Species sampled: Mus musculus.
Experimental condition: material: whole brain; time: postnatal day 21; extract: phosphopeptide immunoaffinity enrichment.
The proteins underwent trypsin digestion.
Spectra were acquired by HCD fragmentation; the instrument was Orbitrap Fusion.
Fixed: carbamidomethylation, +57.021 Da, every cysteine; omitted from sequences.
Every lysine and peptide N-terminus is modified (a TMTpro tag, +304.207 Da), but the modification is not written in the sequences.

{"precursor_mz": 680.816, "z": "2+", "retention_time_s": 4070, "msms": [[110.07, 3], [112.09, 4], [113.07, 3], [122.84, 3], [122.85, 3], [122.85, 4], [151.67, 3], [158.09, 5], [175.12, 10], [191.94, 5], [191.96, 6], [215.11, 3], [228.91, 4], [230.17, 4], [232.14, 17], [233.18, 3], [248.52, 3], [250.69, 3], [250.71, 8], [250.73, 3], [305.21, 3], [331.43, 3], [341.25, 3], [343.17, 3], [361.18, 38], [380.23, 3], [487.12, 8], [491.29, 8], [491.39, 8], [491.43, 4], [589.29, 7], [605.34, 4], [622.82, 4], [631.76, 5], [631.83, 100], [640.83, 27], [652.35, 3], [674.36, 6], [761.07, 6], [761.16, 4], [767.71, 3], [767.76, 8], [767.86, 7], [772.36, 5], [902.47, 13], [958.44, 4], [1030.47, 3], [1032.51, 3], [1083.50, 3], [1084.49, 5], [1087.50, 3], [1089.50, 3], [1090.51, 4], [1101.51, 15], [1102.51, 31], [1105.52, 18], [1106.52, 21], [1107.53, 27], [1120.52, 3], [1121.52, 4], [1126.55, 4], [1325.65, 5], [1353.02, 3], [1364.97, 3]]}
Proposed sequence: WNS[Phospho]LDEGR - very strong, 99%
Modifications: phosphorylation on S3; Molecular formula: C49[13C]7H87N14[15N]2O21P; Matched intensity: 42%; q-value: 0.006; Protein match: Roquin-2 (Rc3h2, P0C090); Protein positions: 1013-1020; Organism: Mus musculus; Measured neutral mass: 1359.617 Da
Interpreted peaks: 175.12 y1 | 232.14 y2 | 361.18 y3 | 589.29 y5 | 491.29 b1 | 605.34 b2 | 158.09 y1-NH3 | 215.11 y2-NH3 | 343.17 y3-H2O | 772.36 y7-H3PO4 | 674.36 b3-H3PO4 | 902.47 b5-H3PO4 | 631.83 precursor-H3PO4 2+ | 112.09 imm(R-NH3) | 305.21 cleaved tag